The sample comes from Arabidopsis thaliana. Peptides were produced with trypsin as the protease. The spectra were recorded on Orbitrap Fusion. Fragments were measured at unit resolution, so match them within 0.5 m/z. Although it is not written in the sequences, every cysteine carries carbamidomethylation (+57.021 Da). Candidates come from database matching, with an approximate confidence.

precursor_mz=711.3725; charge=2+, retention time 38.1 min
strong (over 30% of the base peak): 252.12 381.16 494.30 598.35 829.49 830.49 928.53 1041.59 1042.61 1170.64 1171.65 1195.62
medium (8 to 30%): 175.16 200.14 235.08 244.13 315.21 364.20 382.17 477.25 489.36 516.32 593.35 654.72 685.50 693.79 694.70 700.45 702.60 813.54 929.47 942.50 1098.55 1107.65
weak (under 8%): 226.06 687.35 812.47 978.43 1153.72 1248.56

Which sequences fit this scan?
#1 NHEIVPSELVER	firm

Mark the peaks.
175.16 → y1
235.08 → b2-NH3
252.12 → b2
364.20 → b3-NH3
381.16 → b3
382.17 → b3 isotope
477.25 → b4-NH3
494.30 → b4
516.32 → y4
593.35 → b5
702.60 → precursor-H2O++
812.47 → y7-NH3
829.49 → y7
830.49 → y7 isotope
928.53 → y8
929.47 → y8 isotope
1041.59 → y9
1042.61 → y9 isotope
1153.72 → y10-NH3
1170.64 → y10
1171.65 → y10 isotope

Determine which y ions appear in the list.
y1, y4, y7, y8, y9 and y10.

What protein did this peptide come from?
Serine/threonine-protein kinase RIO2 (AT9943_LOCUS13319, A0A7G2EQ83), residues 28 to 39; number of other genes with the same peptide: 4.

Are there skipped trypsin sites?
Zero.

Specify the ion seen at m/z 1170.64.
Ion: y10. m/z: 1170.64. Corresponds to the last 10 residues (EIVPSELVER), charge 1+.